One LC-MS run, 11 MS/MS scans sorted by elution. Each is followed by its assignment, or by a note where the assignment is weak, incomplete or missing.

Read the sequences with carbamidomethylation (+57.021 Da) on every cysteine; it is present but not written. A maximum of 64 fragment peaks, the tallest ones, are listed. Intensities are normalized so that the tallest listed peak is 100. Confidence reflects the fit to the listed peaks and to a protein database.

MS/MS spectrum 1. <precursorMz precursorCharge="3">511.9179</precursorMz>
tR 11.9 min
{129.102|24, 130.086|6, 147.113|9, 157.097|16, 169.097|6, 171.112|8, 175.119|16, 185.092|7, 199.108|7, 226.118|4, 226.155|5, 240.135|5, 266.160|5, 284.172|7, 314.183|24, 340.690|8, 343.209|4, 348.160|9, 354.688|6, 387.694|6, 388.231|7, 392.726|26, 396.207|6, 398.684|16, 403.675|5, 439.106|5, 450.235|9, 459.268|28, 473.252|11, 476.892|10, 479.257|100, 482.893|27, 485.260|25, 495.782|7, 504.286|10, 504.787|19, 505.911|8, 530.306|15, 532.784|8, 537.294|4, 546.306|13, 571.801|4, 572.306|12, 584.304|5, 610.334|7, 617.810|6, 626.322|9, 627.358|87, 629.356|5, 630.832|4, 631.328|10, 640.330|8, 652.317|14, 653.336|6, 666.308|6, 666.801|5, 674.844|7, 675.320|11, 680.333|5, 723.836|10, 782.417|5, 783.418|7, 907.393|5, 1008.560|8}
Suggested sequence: TPTKSS[Phospho]PQPAAAAAR [0.80] / TPTKS[Phospho]SPQPAAAAAR [0.15]
Precursor neutral mass: 1532.732 Da
Ions assigned (first sequence):
- 169.097: internal PA
- 171.112: a2
- 175.119: y1
- 199.108: b2
- 226.118: internal PQ
- 240.135: internal PAA
- 314.183: y7++
- 388.231: y4
- 459.268: y5
- 479.257: prec-H3PO4+++
- 505.911: prec-H2O+++
- 530.306: y6
- 584.304: b6-H3PO4
- 610.334: y7-NH3
- 627.358: y7
- 631.328: b14-H3PO4++
- 907.393: b8

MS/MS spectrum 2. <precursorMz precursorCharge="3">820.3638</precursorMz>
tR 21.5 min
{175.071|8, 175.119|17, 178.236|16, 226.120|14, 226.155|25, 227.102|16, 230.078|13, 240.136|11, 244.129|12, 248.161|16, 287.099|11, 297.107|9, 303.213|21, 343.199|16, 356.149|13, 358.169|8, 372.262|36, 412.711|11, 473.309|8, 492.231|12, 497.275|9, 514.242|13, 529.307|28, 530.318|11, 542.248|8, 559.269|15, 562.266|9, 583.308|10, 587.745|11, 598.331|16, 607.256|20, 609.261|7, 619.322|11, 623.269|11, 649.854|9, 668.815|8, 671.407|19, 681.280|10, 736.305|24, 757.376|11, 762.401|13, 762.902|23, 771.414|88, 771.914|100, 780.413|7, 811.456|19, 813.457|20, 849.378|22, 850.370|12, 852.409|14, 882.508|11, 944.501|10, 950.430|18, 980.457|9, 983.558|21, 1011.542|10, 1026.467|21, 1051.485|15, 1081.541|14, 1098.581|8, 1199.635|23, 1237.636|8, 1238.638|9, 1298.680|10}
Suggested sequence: SSPKEEVAS[Phospho]EPEEAAS[Phospho]PTTPKK [0.98]
Modifications: phosphorylation on S9 and phosphorylation on S16; Formula: C97H161N25O45P2; Calculated monoisotopic mass: 2458.0554 Da; Backbone bonds with an ion: 5 of 21; Precursor neutral mass: 2458.070 Da
Ions assigned:
- 175.071: b2
- 244.129: a3
- 372.262: y3
- 473.309: y4
- 562.266: b11-H3PO4++
- 619.322: y12-H3PO4++
- 671.407: y6
- 757.376: b7
- 852.409: y16-H3PO4++
- 882.508: y9-H3PO4
- 1011.542: y10-H3PO4
- 1026.467: b10-H3PO4
- 1237.636: y12-H3PO4
- 1238.638: y12-H3PO4 isotope

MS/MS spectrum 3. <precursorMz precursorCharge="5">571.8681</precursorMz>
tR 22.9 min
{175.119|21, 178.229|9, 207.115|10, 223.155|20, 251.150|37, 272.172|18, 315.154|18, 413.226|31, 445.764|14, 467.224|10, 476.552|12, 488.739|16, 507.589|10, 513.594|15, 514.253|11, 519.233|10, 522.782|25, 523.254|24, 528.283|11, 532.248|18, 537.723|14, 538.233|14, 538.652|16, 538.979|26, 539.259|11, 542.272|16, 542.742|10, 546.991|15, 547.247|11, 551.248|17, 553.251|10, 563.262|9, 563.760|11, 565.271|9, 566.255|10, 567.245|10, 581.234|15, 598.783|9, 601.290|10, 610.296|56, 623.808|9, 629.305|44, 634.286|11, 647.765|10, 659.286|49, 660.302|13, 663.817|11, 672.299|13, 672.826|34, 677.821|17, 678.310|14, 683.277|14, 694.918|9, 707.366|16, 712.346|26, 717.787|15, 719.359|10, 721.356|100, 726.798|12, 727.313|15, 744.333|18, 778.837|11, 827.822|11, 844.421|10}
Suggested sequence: RQLS[Phospho]HDQESVGPPSLDGQHSSKTER [0.90]
Modifications: phosphorylation on S4; Formula: C113H184N39O46P; Calculated monoisotopic mass: 2854.2995 Da; Backbone bonds with an ion: 9 of 24; Precursor neutral mass: 2854.304 Da
Ions assigned:
- 175.119: y1
- 488.739: b8-H3PO4++
- 513.594: y14+++
- 532.248: b9-H3PO4++
- 537.723: b8++
- 547.247: b4-H2O
- 563.760: y10-H2O++
- 581.234: b9++
- 610.296: b11-H3PO4++
- 629.305: y11++
- 659.286: b11++
- 663.817: y12-H2O++
- 672.826: y12++
- 707.366: y6
- 712.346: y13-H2O++
- 719.359: b6-H3PO4
- 721.356: y13++
- 844.421: y7

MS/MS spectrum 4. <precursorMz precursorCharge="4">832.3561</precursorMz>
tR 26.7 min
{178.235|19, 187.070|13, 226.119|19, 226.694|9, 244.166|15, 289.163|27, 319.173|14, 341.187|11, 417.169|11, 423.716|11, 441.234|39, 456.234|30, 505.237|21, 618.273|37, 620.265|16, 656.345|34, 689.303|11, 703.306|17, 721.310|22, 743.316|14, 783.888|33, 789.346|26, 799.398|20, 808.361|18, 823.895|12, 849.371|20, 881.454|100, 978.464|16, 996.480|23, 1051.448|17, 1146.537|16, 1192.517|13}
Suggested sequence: DAKEMQDKAESES[Phospho]DGQAEETADPQSLHSGR [0.20] / DAKEMQDKAES[Phospho]ESDGQAEETADPQSLHSGR [0.20] / DAKEMQDKAESESDGQAEET[Phospho]ADPQSLHSGR [0.20] / something unlisted [0.40]
Precursor neutral mass: 3325.395 Da
Ions assigned (first sequence):
- 187.070: b2
- 226.119: internal PQ
- 319.173: y3
- 441.234: y8++
- 456.234: y4
- 656.345: y6
- 703.306: b6
- 881.454: y8
- 978.464: y9-H2O
- 996.480: y9

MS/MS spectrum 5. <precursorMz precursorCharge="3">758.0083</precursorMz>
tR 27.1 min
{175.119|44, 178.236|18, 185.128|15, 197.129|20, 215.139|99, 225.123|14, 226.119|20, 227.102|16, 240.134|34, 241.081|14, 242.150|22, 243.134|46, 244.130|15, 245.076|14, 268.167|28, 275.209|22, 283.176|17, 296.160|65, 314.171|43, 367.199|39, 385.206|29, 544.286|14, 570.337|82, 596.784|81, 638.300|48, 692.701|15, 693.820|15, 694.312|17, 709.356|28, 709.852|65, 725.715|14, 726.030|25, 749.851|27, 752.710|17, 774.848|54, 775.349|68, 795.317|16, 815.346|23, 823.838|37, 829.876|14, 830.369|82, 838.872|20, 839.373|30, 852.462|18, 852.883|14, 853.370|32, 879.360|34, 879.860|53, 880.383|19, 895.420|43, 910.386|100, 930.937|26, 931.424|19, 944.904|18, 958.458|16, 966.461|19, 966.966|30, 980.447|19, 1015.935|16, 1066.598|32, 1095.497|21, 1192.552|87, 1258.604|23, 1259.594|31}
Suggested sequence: ELAALQGSET[Phospho]PGKGGGSSSSSER [0.95] / ELAALQGS[Phospho]ETPGKGGGSSSSSER [0.05]
Modifications: phosphorylation on T10; Formula: C87H147N28O41P; Calculated monoisotopic mass: 2271.0016 Da; Backbone bonds with an ion: 10 of 22; Precursor neutral mass: 2271.003 Da
Ions assigned (first sequence):
- 175.119: y1
- 185.128: internal LA
- 215.139: a2
- 225.123: b2-H2O
- 242.150: internal LQ
- 243.134: b2
- 283.176: internal PGK
- 296.160: b3-H2O
- 314.171: b3
- 367.199: b4-H2O
- 385.206: b4
- 596.784: y13++
- 638.300: y14-H3PO4++
- 774.848: y17-H3PO4++
- 775.349: y17-H3PO4++ isotope
- 795.317: y16++
- 823.838: y17++
- 838.872: y18-H3PO4++
- 839.373: y18-H3PO4++ isotope
- 853.370: y9
- 879.360: y18-NH3++
- 879.860: y18-NH3++ isotope
- 895.420: y19-H3PO4++
- 910.386: y10
- 930.937: y20-H3PO4++
- 966.461: y21-H3PO4++
- 966.966: y21-H3PO4++ isotope
- 1095.497: y12
- 1192.552: y13

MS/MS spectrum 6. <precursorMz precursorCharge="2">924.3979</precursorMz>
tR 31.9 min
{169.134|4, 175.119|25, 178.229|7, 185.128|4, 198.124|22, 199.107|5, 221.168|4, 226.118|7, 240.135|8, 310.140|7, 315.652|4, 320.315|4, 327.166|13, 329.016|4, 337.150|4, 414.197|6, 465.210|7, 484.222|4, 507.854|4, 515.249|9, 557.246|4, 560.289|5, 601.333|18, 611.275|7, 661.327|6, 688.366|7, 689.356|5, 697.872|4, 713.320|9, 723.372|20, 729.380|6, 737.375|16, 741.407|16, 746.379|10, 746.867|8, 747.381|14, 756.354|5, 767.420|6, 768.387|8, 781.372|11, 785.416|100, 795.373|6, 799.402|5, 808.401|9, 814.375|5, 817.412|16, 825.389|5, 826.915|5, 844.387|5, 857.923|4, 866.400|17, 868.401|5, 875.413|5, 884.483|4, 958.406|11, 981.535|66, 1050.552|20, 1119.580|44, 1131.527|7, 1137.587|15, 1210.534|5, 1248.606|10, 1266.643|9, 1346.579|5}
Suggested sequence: TSS[Phospho]KESS[Phospho]PVPSPTLDR [0.55] / T[Phospho]SSKESS[Phospho]PVPSPTLDR [0.25] / TS[Phospho]SKESS[Phospho]PVPSPTLDR [0.10]
Precursor neutral mass: 1846.781 Da
Ions assigned (first sequence):
- 175.119: y1
- 199.107: internal PT
- 515.249: b5-H3PO4
- 601.333: y5
- 688.366: y6
- 697.872: y13-H3PO4++
- 768.387: y7-NH3
- 781.372: y14-H3PO4++
- 785.416: y7
- 875.413: prec-H3PO4++
- 884.483: y8
- 981.535: y9
- 1050.552: y10-H3PO4
- 1137.587: y11-H3PO4
- 1266.643: y12-H3PO4

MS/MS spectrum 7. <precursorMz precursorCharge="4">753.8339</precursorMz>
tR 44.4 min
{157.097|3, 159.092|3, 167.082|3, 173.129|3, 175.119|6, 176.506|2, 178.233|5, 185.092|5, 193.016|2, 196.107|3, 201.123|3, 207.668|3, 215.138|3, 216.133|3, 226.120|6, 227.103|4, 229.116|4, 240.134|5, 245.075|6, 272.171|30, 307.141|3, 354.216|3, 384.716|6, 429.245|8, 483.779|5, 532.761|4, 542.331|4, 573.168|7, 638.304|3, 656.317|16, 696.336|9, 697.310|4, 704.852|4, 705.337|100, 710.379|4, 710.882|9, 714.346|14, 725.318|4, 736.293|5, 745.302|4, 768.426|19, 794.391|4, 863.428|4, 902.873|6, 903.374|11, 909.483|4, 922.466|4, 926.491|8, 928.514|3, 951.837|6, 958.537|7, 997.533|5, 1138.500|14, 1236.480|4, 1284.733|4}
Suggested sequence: SKDKWSTDQEDGS[Phospho]DQDLAGTPELGPQK [0.35] / SKDKWS[Phospho]TDQEDGSDQDLAGTPELGPQK [0.30] / S[Phospho]KDKWSTDQEDGSDQDLAGTPELGPQK [0.15] / SKDKWST[Phospho]DQEDGSDQDLAGTPELGPQK [0.10]
Precursor neutral mass: 3011.306 Da
Ions assigned (first sequence):
- 159.092: W immonium
- 216.133: b2
- 354.216: y3-H2O
- 384.716: y7++
- 429.245: y4
- 542.331: y5
- 768.426: y7
- 902.873: b16-H3PO4++
- 903.374: b16-H3PO4++ isotope
- 926.491: y9
- 997.533: y10

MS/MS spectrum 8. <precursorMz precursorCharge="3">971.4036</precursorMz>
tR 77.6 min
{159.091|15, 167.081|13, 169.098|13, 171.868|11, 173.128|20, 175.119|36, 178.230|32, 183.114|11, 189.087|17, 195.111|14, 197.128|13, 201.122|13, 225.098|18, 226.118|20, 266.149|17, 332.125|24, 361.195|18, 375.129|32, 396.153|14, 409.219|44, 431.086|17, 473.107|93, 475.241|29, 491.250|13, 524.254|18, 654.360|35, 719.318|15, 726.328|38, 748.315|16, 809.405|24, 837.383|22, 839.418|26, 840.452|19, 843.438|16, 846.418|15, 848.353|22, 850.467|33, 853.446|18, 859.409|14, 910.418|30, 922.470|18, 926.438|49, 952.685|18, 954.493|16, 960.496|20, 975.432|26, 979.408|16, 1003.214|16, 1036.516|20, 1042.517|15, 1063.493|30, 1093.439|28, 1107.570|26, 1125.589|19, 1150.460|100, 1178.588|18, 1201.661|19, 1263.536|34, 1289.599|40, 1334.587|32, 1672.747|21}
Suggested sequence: SEQSSM[Oxidation]SIEFGQES[Phospho]PEHSLAMDFSR [0.80] / something unlisted [0.20]
Precursor neutral mass: 2911.189 Da
Ions assigned:
- 175.119: y1
- 189.087: a2
- 409.219: y3
- 524.254: y4
- 726.328: y6
- 839.418: y7
- 848.353: b8-H2O
- 910.418: y16-H3PO4++
- 926.438: y8
- 1063.493: y9
- 1289.599: y11
- 1672.747: y15-H3PO4

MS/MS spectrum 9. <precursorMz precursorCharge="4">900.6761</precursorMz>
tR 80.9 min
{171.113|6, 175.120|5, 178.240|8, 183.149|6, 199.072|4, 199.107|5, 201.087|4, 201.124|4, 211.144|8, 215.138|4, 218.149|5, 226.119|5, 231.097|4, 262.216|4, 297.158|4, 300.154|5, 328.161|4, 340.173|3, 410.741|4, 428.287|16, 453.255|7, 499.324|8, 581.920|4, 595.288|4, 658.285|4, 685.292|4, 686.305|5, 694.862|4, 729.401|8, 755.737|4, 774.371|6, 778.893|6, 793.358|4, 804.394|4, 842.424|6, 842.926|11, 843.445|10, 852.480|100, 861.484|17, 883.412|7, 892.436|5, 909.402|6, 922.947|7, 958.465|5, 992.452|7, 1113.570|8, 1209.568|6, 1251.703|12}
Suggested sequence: VAEFNNVTPLSEEEVTSVKDMS[Phospho]PSAETEAPLAK [0.65] / VAEFNNVT[Phospho]PLSEEEVTSVKDMSPSAETEAPLAK [0.10] / something unlisted [0.25]
Precursor neutral mass: 3598.675 Da
Ions assigned (first sequence):
- 171.113: b2
- 201.124: y2-NH3
- 218.149: y2
- 300.154: b3
- 428.287: y4
- 499.324: y5
- 658.285: b6-NH3
- 729.401: y7
- 774.371: b7
- 778.893: y15-H3PO4++
- 1113.570: y11

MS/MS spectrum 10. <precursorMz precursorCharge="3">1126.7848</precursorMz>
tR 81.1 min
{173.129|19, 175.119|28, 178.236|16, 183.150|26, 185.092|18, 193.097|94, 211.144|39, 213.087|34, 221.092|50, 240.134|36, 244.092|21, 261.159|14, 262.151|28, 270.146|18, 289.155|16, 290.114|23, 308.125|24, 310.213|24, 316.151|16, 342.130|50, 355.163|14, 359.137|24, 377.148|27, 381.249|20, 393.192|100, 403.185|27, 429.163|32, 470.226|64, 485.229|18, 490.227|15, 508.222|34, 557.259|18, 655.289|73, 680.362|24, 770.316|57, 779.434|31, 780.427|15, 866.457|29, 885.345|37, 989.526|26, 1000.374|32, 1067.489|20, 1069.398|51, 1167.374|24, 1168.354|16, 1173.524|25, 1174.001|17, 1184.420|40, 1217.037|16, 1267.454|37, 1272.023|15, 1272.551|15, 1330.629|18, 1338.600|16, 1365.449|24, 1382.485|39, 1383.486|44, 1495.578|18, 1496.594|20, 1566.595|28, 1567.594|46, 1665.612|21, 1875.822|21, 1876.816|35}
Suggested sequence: GYSSLDQSPDEKPLVALDT[Phospho]DS[Phospho]DDDFDMSR [0.45] / GYSSLDQS[Phospho]PDEKPLVALDTDS[Phospho]DDDFDMSR [0.40]
Precursor neutral mass: 3377.333 Da
Ions assigned (first sequence):
- 175.119: y1
- 193.097: a2
- 221.092: b2
- 262.151: y2
- 290.114: b3-H2O
- 308.125: b3
- 310.213: internal PLV
- 316.151: internal SLD
- 342.130: internal PDE
- 377.148: b4-H2O
- 381.249: internal PLVA
- 393.192: y3
- 403.185: internal SSLD
- 429.163: internal SPDE
- 470.226: internal PDEK
- 490.227: b5-H2O
- 508.222: y4
- 655.289: y5
- 680.362: internal PDEKPL
- 770.316: y6
- 885.345: y7
- 1000.374: y8
- 1069.398: y9-H3PO4
- 1167.374: y9
- 1184.420: y10-H3PO4
- 1365.449: y11-H3PO4

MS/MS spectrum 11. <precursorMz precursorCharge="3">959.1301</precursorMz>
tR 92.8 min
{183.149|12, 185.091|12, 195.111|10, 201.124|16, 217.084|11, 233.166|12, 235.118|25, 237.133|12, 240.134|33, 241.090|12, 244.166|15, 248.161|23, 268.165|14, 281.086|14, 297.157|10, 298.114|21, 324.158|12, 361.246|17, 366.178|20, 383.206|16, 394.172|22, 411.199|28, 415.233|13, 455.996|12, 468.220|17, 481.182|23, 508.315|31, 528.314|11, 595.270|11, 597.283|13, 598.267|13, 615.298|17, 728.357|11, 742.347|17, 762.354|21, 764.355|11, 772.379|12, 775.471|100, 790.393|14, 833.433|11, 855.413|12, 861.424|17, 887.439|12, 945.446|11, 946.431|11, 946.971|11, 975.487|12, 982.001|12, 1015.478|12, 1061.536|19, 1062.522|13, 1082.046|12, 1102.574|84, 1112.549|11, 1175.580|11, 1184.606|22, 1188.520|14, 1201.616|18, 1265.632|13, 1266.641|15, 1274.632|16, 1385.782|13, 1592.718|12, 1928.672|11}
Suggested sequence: GNS[Phospho]GLGFSIAGGIDNPHVPDDPGIFITK [0.90]
Modifications: phosphorylation on S3; Formula: C125H192N33O43P; Calculated monoisotopic mass: 2874.3589 Da; Backbone bonds with an ion: 7 of 27; Precursor neutral mass: 2874.368 Da
Ions assigned:
- 241.090: b3-H3PO4
- 248.161: y2
- 268.165: internal PGI
- 298.114: b4-H3PO4
- 361.246: y3
- 411.199: b5-H3PO4
- 415.233: internal PGIF
- 468.220: b6-H3PO4
- 508.315: y4
- 595.270: internal PDDPGI
- 615.298: b7-H3PO4
- 775.471: y7
- 982.001: y19++
- 1082.046: y21++
- 1102.574: y10
- 1175.580: y23-NH3++
- 1184.606: y11-NH3
- 1265.632: b26-H3PO4++

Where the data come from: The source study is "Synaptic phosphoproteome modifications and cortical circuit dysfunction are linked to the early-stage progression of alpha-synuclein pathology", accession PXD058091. Taxon: Mus musculus. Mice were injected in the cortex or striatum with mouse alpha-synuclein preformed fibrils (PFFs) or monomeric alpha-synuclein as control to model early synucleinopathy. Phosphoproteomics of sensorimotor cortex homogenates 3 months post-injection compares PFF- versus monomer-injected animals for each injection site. Sample details: strain: C57; material: sensorimotor cortex homogenate; treatment: monomeric alpha-synuclein (control); time: 3 months post-injection; extract: phosphopeptide enrichment (PolyMAC). The protein sample was treated with trypsin for digestion. These are HCD spectra acquired on Orbitrap Fusion Lumos.